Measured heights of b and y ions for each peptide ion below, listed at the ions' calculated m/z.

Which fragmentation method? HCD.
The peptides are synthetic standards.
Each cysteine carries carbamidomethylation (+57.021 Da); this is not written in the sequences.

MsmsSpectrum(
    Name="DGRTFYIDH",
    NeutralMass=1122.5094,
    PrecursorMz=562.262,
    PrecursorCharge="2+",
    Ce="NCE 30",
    m_z=[156.077,271.104,329.157,370.672,384.188,427.214,430.204,504.749,547.251,577.273,694.320,740.336,795.367,853.420,968.447],
    i=[100,56,4,3,6,1,2,37,5,8,3,29,3,38,91],
    annotation=["y1","y2","b3","b6^2+","y3","b7^2+","b4","y8^2+","y4","b5","y5","b6","y6","b7","b8"]
)

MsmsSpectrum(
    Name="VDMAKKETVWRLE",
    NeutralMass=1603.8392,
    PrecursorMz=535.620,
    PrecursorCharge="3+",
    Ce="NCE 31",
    m_z=[148.060,215.103,346.143,351.700,401.710,417.246,452.234,530.793,594.840,603.325,630.359,673.370,695.879,702.393,753.393,803.441,903.460,932.484,1060.579],
    i=[3,26,3,3,1,9,3,9,17,45,35,4,61,14,100,14,4,17,12],
    annotation=["y1","b2","b3","y5^2+","b7^2+","y3","b8^2+","y8^2+","y9^2+","y4","y10^2+","b6","y11^2+","y5","y12^2+","y6","b8","y7","y8"]
)

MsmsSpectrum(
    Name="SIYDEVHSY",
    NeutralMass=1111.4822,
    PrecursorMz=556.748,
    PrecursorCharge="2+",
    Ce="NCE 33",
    m_z=[182.081,201.123,269.113,364.187,406.172,456.690,479.214,505.241,634.283,749.310,912.373],
    i=[3,42,6,1,93,5,4,16,19,46,100],
    annotation=["y1","b2","y2","b3","y3","y7^2+","b4","y4","y5","y6","y7"]
)

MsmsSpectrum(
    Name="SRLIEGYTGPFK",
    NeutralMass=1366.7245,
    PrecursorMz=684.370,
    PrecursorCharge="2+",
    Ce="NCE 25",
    m_z=[147.113,244.140,294.181,357.224,391.234,448.255,470.309,537.783,549.303,599.351,611.317,640.854,712.366,769.388,819.436,898.430,920.484,977.505,1011.515,1124.599,1221.626],
    i=[100,19,16,18,70,71,23,14,47,61,8,6,8,64,38,33,49,94,16,32,79],
    annotation=["y1","b2","y2","b3","y3","y4","b4","b10^2+","y5","b5","b11^2+","y11^2+","y6","y7","b7","y8","b8","b9","y9","y10","b11"]
)

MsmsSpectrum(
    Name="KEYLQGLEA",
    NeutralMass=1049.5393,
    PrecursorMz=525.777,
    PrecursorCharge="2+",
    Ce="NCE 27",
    m_z=[219.098,258.145,331.679,332.182,360.190,389.203,416.732,421.208,481.253,517.262,534.292,630.346,662.351,719.372,832.456,961.499],
    i=[30,5,7,5,20,6,7,9,6,11,16,3,30,83,100,36],
    annotation=["y2","b2","b5^2+","y3","b6^2+","y4","b7^2+","b3","b8^2+","y5","b4","y6","b5","b6","b7","b8"]
)

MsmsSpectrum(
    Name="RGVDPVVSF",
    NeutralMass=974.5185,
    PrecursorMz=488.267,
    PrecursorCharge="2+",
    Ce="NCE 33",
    m_z=[166.086,214.616,253.118,263.143,312.677,313.198,352.187,428.225,525.278,624.346,723.415,810.447],
    i=[100,1,73,3,2,1,3,100,33,96,59,15],
    annotation=["y1","b4^2+","y2","b5^2+","b6^2+","b3","y3","b4","b5","b6","b7","b8"]
)

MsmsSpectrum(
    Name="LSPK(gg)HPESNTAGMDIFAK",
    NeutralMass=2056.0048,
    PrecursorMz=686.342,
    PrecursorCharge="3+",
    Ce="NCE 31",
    m_z=[147.113,201.123,218.150,365.218,478.302,593.329,603.299,667.328,690.827,724.370,759.356,781.391,790.362,852.428,880.425,920.438,928.952,953.476,972.468,1154.551,1380.646],
    i=[34,65,25,35,18,17,6,10,32,14,16,84,27,57,14,16,100,15,31,21,28],
    annotation=["y1","b2","y2","y3","y4","y5","b10^2+","b12^2+","y13^2+","y6","y14^2+","y7","b14^2+","y8","y15^2+","b16^2+","y16^2+","y9","y17^2+","y11","y13"]
)

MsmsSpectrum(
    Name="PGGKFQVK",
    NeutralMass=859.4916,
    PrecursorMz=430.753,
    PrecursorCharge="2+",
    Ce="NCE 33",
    m_z=[147.113,155.081,212.103,246.181,261.158,308.166,340.198,353.716,357.700,374.240,382.227,487.266,521.308,615.325,649.403,706.425,714.393,763.446],
    i=[55,18,6,18,1,2,16,5,3,11,19,6,25,14,7,22,11,100],
    annotation=["y1","b2","b3","y2","y4^2+","b6^2+","b4","y6^2+","b7^2+","y3","y7^2+","b5","y4","b6","y5","y6","b7","y7"]
)

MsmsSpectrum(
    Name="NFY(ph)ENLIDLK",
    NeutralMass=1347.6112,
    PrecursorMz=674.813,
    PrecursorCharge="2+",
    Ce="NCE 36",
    m_z=[147.113,260.197,262.119,375.224,488.308,505.148,601.392,634.191,715.435,748.234,844.477,861.318,1087.507],
    i=[76,100,25,77,37,12,23,7,27,4,32,5,43],
    annotation=["y1","y2","b2","y3","y4","b3","y5","b4","y6","b5","y7","b6","y8"]
)

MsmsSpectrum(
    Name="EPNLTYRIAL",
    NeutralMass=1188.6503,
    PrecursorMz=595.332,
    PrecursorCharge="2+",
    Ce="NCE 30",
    m_z=[132.102,203.139,227.103,341.146,454.230,472.324,530.811,635.388,736.435,849.519,963.562,1058.563],
    i=[13,14,3,3,2,17,11,52,100,16,18,2],
    annotation=["y1","y2","b2","b3","b4","y4","y9^2+","y5","y6","y7","y8","b9"]
)

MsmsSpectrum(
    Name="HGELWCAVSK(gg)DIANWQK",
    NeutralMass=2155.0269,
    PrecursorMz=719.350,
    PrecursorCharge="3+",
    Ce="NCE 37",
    m_z=[147.113,195.088,275.171,312.150,324.130,437.214,461.251,575.294,623.294,646.331,759.415,783.324,854.361,874.442,953.430,1040.462,1116.580,1203.612],
    i=[41,44,27,33,59,93,32,40,76,65,32,73,100,66,77,36,17,34],
    annotation=["y1","b2","y2","b5^2+","b3","b4","y3","y4","b5","y5","y6","b6","b7","y7","b8","b9","y8","y9"]
)

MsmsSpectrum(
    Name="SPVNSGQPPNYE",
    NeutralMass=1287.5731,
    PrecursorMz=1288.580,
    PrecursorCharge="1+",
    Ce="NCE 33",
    m_z=[185.092,284.160,311.124,398.203,425.167,485.235,522.219,542.257,619.272,670.315],
    i=[1,2,2,4,1,2,14,2,100,3],
    annotation=["b2","b3","y2","b4","y3","b5","y4","b6","y5","b7"]
)

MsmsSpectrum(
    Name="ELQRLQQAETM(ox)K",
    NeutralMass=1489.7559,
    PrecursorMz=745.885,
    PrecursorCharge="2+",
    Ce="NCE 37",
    m_z=[147.113,243.134,294.148,371.193,384.722,395.196,448.751,484.270,524.238,527.294,548.791,595.276,599.315,640.378,681.364,723.334,768.436,896.495,967.532,1096.575,1197.622,1344.658],
    i=[46,6,39,2,2,34,12,19,7,31,7,9,3,20,3,2,54,47,48,100,36,3],
    annotation=["y1","b2","y2","b3","b6^2+","y3","b7^2+","b8^2+","y4","b4","b9^2+","y5","b10^2+","b5","y11^2+","y6","b6","b7","b8","b9","b10","b11"]
)

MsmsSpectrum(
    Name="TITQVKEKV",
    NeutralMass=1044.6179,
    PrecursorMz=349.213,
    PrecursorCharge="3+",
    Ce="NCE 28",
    m_z=[118.086,215.139,246.181,301.697,365.727,375.224,416.250,464.777,472.792,503.319,602.387,730.446,831.493],
    i=[16,20,24,2,11,16,100,4,15,40,76,16,23],
    annotation=["y1","b2","y2","y5^2+","y6^2+","y3","y7^2+","b8^2+","y8^2+","y4","y5","y6","y7"]
)